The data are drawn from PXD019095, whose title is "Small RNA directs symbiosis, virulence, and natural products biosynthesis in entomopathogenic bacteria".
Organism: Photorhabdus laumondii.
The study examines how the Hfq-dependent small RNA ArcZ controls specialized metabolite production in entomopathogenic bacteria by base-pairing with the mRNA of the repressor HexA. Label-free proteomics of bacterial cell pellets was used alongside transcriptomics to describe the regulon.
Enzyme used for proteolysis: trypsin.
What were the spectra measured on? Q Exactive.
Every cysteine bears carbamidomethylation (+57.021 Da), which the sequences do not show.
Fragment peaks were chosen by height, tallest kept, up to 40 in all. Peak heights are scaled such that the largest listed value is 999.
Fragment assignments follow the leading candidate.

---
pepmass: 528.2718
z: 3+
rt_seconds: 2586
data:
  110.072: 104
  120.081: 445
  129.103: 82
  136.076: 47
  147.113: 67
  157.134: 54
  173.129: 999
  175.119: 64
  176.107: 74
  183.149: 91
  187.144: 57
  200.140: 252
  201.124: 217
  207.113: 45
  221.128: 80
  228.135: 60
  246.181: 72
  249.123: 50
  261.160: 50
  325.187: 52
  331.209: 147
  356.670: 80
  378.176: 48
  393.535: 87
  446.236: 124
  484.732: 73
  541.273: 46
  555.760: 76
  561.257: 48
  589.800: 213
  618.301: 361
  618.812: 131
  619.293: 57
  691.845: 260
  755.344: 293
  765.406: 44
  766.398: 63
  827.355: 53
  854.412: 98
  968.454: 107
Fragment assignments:
175.12 → y1
331.21 → y3
446.24 → y4
755.34 → y7
378.18 → y7++
854.41 → y8
968.45 → y9
484.73 → y9++
541.27 → y10++
589.80 → y11++
691.85 → y13++
201.12 → b2
173.13 → a2
200.14 → internal LN-CO
228.14 → internal LN
261.16 → internal IF
325.19 → internal PLN
110.07 → imm. H
120.08 → imm. F
Ranking:
1) SIFGPLNVHGN(deam)DGVR [99%]
Elemental formula: C69H107N21O22
Intensity explained: 68%
Bonds covered: 9 of 14
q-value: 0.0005
Protein: methylmalonate-semialdehyde dehydrogenase (CoA acylating) (mmsA, A0A6L9JF16)
Position in protein: 458-472
Taxon: Photorhabdus laumondii
Precursor neutral mass: 1581.794 Da
Order not fixed by the main ion series: S1-I2, F3-G4, H9-N11, G13-V14